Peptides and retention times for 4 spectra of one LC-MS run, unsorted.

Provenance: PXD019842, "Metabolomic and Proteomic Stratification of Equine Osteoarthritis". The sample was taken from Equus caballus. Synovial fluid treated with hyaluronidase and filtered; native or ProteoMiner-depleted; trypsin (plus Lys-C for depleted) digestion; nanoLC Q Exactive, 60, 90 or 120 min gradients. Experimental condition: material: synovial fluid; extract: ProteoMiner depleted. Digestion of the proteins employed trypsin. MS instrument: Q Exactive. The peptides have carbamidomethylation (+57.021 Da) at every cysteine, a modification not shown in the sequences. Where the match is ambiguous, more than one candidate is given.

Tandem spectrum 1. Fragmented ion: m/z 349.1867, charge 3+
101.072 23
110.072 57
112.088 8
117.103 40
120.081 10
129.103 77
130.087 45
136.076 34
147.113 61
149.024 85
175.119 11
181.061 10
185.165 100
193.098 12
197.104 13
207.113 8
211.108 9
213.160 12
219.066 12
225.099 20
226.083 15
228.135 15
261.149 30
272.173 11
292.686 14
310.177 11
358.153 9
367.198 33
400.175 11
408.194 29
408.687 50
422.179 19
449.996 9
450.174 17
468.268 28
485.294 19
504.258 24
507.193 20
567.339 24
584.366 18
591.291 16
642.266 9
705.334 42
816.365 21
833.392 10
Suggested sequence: IVQNSHGYK (very strong)
What each peak is: y1 = 147.113 | y2 = 310.177 | y3 = 367.198 | y4 = 504.258 | y5 = 591.291 | y6 = 705.334 | y7 = 833.392 | b2 = 213.160 | y1-H2O = 129.103 | y1-NH3 = 130.087 | y7-NH3 = 816.365 | y7-H2O^2 = 408.194 | y7-NH3^2 = 408.687 | a2 = 185.165 | int SH-CO = 197.104 | int SH = 225.099 | int VQ = 228.135 | int HGY = 358.153 | immonium Q = 101.072 | immonium H = 110.072 | immonium Y = 136.076
Elution time: 17.3 minutes

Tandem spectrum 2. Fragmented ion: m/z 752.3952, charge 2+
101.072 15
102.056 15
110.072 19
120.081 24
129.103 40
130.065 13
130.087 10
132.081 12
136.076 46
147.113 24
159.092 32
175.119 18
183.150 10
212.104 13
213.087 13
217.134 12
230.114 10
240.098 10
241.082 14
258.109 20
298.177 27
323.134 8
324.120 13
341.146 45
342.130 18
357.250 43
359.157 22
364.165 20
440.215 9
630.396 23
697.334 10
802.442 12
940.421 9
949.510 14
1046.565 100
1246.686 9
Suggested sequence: QETVPFGDAVLATR (very strong)
What each peak is: y1 = 175.119 | y6 = 630.396 | y8 = 802.442 | y9 = 949.510 | y10 = 1046.565 | y12 = 1246.686 | b2 = 258.109 | b3 = 359.157 | b2-H2O = 240.098 | b2-NH3 = 241.082 | b3-H2O = 341.146 | b3-NH3 = 342.130 | b4-H2O = 440.215 | a1 = 101.072 | a2 = 230.114 | int TVP = 298.177 | immonium E = 102.056 | immonium F = 120.081
Elution time: 55.7 minutes

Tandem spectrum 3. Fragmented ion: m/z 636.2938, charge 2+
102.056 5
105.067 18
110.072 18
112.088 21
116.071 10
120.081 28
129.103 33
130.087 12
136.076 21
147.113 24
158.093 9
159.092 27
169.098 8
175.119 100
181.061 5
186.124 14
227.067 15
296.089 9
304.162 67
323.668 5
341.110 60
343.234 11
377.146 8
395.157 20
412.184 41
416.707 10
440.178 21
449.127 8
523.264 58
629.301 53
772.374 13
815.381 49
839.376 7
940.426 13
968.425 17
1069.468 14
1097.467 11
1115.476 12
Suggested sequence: [Gln->pyro-Glu]-QDNVWGREER (very strong)
What each peak is: y1 = 175.119 | y2 = 304.162 | y5^2 = 323.668 | y6^2 = 416.707 | y8^2 = 523.264 | b2 = 227.067 | b3 = 341.110 | b4 = 440.178 | b7 = 839.376 | b8 = 968.425 | b9 = 1097.467 | y1-NH3 = 158.093 | y5-NH3 = 629.301 | y6-NH3 = 815.381 | a4 = 412.184 | a8 = 940.426 | a9 = 1069.468 | immonium E = 102.056 | immonium R-NH3 = 112.088 | immonium W = 159.092
Elution time: 37.1 minutes

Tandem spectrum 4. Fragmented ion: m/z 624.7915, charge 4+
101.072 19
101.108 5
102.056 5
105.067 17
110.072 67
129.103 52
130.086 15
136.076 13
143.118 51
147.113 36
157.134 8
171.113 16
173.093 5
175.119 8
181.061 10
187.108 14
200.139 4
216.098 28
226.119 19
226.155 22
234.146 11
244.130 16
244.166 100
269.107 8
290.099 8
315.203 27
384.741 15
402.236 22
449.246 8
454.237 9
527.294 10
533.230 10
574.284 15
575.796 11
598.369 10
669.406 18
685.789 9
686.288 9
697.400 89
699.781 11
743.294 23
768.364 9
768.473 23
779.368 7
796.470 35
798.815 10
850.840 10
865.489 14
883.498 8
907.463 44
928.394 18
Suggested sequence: AVGRLEAVSQSSDMHCGHGDSAPK (very strong)
What each peak is: y1 = 147.113 | y2 = 244.166 | y3 = 315.203 | y4 = 402.236 | y6 = 574.284 | y8 = 768.364 | y9 = 928.394 | y10^2 = 533.230 | y13^2 = 699.781 | y14^2 = 743.294 | y16^2 = 850.840 | b2 = 171.113 | b7 = 697.400 | b8 = 796.470 | b9 = 883.498 | y1-H2O = 129.103 | y1-NH3 = 130.086 | y2-H2O = 226.155 | y15-NH3^2 = 798.815 | b9-H2O = 865.489 | a2 = 143.118 | a3 = 200.139 | a7 = 669.406 | a8 = 768.473 | int VS = 187.108 | int SQ = 216.098 | int MH = 269.107 | int SSD = 290.099 | immonium Q = 101.072 | immonium K = 101.108 | immonium E = 102.056 | immonium H = 110.072
Elution time: 30.7 minutes